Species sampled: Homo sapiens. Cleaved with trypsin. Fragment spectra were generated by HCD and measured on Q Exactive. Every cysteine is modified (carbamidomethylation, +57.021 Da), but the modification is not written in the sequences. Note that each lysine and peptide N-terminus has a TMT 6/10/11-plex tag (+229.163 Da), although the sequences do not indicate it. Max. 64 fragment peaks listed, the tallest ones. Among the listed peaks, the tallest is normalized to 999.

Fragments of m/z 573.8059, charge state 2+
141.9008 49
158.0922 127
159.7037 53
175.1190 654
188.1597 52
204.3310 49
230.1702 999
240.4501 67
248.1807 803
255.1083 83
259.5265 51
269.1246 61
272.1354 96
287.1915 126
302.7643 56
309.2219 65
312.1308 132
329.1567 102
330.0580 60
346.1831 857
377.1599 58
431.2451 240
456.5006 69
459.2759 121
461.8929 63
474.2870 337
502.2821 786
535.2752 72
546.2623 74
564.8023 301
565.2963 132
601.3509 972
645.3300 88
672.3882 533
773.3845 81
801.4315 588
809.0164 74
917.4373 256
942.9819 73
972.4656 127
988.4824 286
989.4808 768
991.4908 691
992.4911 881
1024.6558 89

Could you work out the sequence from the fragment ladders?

The precursor has m/z 573.8059 and charge 2+, which gives a neutral mass of 1145.597 Da.

With water plus a proton (19.018) as the starting point, the y ladder from the C-terminus reads:
y1 175.1190: +156.1012 = R
y3 346.1831: +171.0641 = perhaps G + N (order unknown)
y5 546.2623: +200.0792 = perhaps A + E (order unknown)
y6 645.3300: +99.0677 = V
y(n) 773.3845: +128.0545 = perhaps Q, or A + G (order unknown)
Last y -> MH+ (whole peptide): 373.22 = perhaps G + S, after taking off the terminal +229.16 (order unknown)

b series (read from the N-terminus; start 1.007, a proton):
b1 287.1915: +286.1842 = G with the terminal +229.16
b3 431.2451: +144.0536 = perhaps G + S (order unknown)
b4 502.2821: +71.0370 = A
b5 601.3509: +99.0688 = V
b6 672.3882: +71.0373 = A
b7 801.4315: +129.0433 = E
Taking water and the last b ion from MH+ leaves 327.16 = unidentified residues

Across the two ladders, b 287.1915 to the complement of y 773.3845: 87.04 = S
Across the two ladders, b 431.2451 to the complement of y 773.3845: 57.02 = G

Combined: GSGAVAE<gap 171.0641>R. These steps give only the mass of each gap.

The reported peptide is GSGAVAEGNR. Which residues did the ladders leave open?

GN weighs 171.064, for the gap of 171.0641.
The peptide's calculated mass is 1145.599 Da.

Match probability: 99%
Peaks accounted for:
  230.1702 intact tag
  601.3509 b5
  346.1831 y3
  502.2821 b4
  175.1190 y1
  801.4315 b7
  672.3882 b6
  474.2870 a4
  564.8023 p-H2O^2
  431.2451 b3
  565.2963 p-NH3^2
  158.0922 y1-NH3
  287.1915 b1
  329.1567 y3-NH3
  272.1354 y2-NH3
  645.3300 y6
  773.3845 y8
  546.2623 y5